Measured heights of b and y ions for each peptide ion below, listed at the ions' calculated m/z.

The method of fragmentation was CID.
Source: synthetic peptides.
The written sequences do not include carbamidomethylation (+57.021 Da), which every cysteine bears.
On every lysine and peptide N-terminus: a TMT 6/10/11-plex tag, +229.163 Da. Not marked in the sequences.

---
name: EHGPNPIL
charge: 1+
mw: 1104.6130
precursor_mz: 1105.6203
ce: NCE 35
Mz: [342.24, 359.21, 496.27, 553.29, 610.36, 650.35, 747.41, 764.39, 861.44, 974.53]
intensity: [0.020, 0.070, 0.330, 0.280, 0.060, 0.030, 0.670, 0.760, 0.120, 1.000]
assignment: ["y3", "b1", "b2", "b3", "y6", "b4", "y7", "b5", "b6", "b7"]

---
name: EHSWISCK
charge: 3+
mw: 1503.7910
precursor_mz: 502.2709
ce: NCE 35
Mz: [248.64, 268.66, 292.16, 312.17, 359.21, 368.71, 376.28, 385.20, 441.74, 461.75, 485.25, 536.31, 565.27, 573.80, 583.30, 623.34, 736.42, 769.38, 882.47]
intensity: [0.030, 0.050, 0.030, 0.100, 0.050, 0.080, 0.530, 0.550, 0.280, 0.040, 0.160, 0.270, 0.090, 0.020, 0.140, 1.000, 0.220, 0.110, 0.060]
assignment: ["b2²⁺", "y2²⁺", "b3²⁺", "y3²⁺", "b1", "y4²⁺", "y1", "b4²⁺", "b5²⁺", "y5²⁺", "b6²⁺", "y2", "b7²⁺", "y7²⁺", "b3", "y3", "y4", "b4", "b5"]

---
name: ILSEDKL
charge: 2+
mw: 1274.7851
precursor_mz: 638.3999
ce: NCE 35
Mz: [343.25, 456.34, 489.36, 543.37, 572.85, 604.39, 672.41, 733.43, 787.44, 820.46, 933.55]
intensity: [0.310, 0.210, 1.000, 0.100, 0.430, 0.140, 0.130, 0.090, 0.930, 0.320, 0.580]
assignment: ["b1", "b2", "y2", "b3", "b6²⁺", "y3", "b4", "y4", "b5", "y5", "y6"]

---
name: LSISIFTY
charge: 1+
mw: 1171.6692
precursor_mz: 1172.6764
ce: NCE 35
Mz: [430.29, 543.37, 630.40, 743.49, 830.43, 890.55, 991.60]
intensity: [0.050, 0.070, 0.160, 0.240, 0.010, 0.340, 1.000]
assignment: ["b2", "b3", "b4", "b5", "y7", "b6", "b7"]

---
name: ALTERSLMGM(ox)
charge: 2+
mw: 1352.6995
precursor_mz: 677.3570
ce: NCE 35
Mz: [223.07, 301.21, 354.12, 400.75, 414.29, 444.26, 467.20, 470.71, 500.80, 515.34, 554.23, 566.32, 594.83, 644.38, 710.33, 800.48, 839.38, 887.51, 940.42, 1000.60, 1053.51, 1131.64, 1188.66]
intensity: [0.060, 0.210, 0.060, 0.190, 0.180, 0.100, 0.040, 0.040, 0.180, 0.090, 0.030, 0.400, 1.000, 0.420, 0.160, 0.050, 0.050, 0.060, 0.160, 0.070, 0.190, 0.090, 0.040]
assignment: ["y2", "b1", "y3", "b5²⁺", "b2", "b6²⁺", "y4", "y8²⁺", "b7²⁺", "b3", "y5", "b8²⁺", "b9²⁺", "b4", "y6", "b5", "y7", "b6", "y8", "b7", "y9", "b8", "b9"]

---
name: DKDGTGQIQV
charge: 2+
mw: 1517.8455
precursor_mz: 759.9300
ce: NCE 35
Mz: [246.14, 345.20, 359.23, 487.29, 488.28, 516.79, 544.31, 580.82, 637.36, 701.39, 702.38, 817.41, 874.50, 975.55, 1032.57, 1160.63, 1174.66, 1273.72]
intensity: [0.010, 0.090, 0.020, 0.010, 0.030, 0.040, 0.010, 0.650, 0.750, 1.000, 0.250, 0.370, 0.020, 0.030, 0.020, 0.090, 0.080, 0.100]
assignment: ["y2", "b1", "y3", "y4", "b5²⁺", "b6²⁺", "y5", "b7²⁺", "b8²⁺", "b9²⁺", "y7", "y8", "b4", "b5", "b6", "b7", "y9", "b8"]

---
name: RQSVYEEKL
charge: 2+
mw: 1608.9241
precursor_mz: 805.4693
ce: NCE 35
Mz: [386.27, 489.36, 496.77, 505.29, 514.33, 561.29, 601.36, 618.40, 700.43, 739.92, 747.45, 863.49, 910.51, 992.54, 1009.58, 1096.61, 1121.58, 1224.67]
intensity: [0.180, 0.510, 0.020, 0.030, 0.040, 0.040, 0.060, 0.510, 0.100, 1.000, 0.150, 0.110, 0.210, 0.540, 0.090, 0.180, 0.470, 0.300]
assignment: ["b1", "y2", "b6²⁺", "y6²⁺", "b2", "b7²⁺", "b3", "y3", "b4", "b8²⁺", "y4", "b5", "y5", "b6", "y6", "y7", "b7", "y8"]